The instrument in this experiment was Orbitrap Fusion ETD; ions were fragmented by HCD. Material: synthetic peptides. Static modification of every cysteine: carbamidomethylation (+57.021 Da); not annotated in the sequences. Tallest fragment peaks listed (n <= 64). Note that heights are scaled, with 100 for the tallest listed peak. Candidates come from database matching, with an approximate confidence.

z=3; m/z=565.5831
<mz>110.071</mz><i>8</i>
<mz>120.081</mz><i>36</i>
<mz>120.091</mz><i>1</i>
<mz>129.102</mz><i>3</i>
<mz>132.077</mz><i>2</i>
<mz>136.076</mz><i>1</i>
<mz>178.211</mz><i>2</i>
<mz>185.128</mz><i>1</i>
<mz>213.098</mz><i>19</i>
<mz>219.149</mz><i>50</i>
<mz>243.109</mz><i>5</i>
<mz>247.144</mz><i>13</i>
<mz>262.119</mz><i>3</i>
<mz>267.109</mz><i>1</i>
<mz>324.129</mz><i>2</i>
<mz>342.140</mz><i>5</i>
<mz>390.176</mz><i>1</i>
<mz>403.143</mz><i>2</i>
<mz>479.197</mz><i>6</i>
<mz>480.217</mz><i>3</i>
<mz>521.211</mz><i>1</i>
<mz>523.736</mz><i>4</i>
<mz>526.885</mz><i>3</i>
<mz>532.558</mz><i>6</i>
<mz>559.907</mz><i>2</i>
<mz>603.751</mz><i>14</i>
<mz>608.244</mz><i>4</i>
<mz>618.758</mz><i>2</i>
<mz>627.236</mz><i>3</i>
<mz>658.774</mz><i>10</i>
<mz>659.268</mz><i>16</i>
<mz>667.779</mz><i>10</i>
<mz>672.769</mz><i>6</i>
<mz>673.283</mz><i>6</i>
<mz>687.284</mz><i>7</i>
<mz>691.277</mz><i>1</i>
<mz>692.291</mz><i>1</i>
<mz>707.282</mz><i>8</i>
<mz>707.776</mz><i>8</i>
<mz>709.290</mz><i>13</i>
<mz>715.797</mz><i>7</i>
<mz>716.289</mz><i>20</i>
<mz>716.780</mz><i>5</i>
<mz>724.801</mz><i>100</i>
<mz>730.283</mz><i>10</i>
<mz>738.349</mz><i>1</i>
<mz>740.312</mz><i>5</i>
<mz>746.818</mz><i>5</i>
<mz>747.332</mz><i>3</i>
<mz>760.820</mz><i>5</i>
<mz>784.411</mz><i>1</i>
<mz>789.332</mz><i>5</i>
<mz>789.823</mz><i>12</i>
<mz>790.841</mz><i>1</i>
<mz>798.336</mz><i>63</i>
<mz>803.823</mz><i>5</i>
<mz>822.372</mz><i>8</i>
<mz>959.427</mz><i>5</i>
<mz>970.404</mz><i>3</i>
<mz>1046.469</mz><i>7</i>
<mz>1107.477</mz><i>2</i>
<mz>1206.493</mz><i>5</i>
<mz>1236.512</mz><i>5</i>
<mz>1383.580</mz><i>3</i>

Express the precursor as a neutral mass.
Subtract 1.00728 from the m/z and multiply the result by 3: 1693.727 Da.

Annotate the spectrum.
213.098 = y2 +HG; 342.140 = y3 +E; 479.197 = y4 +H; 608.244 = y5 +E; 709.290 = y6 +T; 822.372 = y7 +L; 959.427 = y8 +H; 480.217 = y8^2; 1046.469 = y9 +S; 523.736 = y9^2; 1206.493 = y10 +C; 603.751 = y10^2; 667.779 = y11^2 +Q; 724.801 = y12^2 +N; 798.336 = y13^2 +F; 532.558 = y13^3; 247.144 = b2 +VF; 324.129 = y3-H2O; 691.277 = y6-H2O; 658.774 = y11-H2O^2; 659.268 = y11-NH3^2; 715.797 = y12-H2O^2; 716.289 = y12-NH3^2; 789.332 = y13-H2O^2; 789.823 = y13-NH3^2; 219.149 = a2; 559.907 = precursor-NH3^3; 243.109 = int(NQ); 262.119 = int(FN); 267.109 = int(EH); 390.176 = int(FNQ); 403.143 = int(NQC); 110.071 = Imm-H; 120.081 = Imm-F; 716.780 = y12-NH3^2+i

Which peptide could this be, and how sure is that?
VFNQCSHLTEHEHG
Confidence: 99%
Lower-ranked matches: nothing close